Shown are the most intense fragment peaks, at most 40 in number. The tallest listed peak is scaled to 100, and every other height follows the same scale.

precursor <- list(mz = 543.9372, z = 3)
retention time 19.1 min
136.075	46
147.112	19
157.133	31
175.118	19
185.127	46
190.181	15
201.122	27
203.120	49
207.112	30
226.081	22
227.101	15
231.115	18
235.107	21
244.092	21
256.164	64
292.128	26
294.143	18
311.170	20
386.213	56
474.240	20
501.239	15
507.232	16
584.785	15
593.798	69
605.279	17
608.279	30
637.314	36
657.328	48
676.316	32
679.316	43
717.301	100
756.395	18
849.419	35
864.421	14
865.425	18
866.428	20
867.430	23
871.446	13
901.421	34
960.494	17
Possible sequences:
1. ENISPEEADQIKEK | 0.90
Theoretical neutral mass: 1628.7893 Da
Error: +0.3 ppm
Intensity explained: 15%
Stretches of unproven order: E1-N2, P5-E6, E7-E13
Interpreted peaks:
- 147.112: y1
- 226.081: b2-H2O
- 244.092: b2
- 593.798: y10++
- 637.314: y11++
- 960.494: y8
Probable second peptide in the scan: SHTEGSLC(cam)VGVDPNR (3+), giving y1 175.118, y3 386.213, y4 501.239, y6 657.328, y7 756.395

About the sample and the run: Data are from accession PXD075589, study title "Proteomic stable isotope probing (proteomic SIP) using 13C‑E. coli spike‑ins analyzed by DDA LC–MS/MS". Conditions of this sample: organism: mouse gut microbiome with Escherichia coli spike-in; material: feces peptides spiked with E. coli peptides; treatment: 13C-labeled E. coli peptide spike-in; dose: 50 atom% 13C. Protease: trypsin. The peptide ions were fragmented by HCD; the mass spectrometer was Orbitrap Fusion.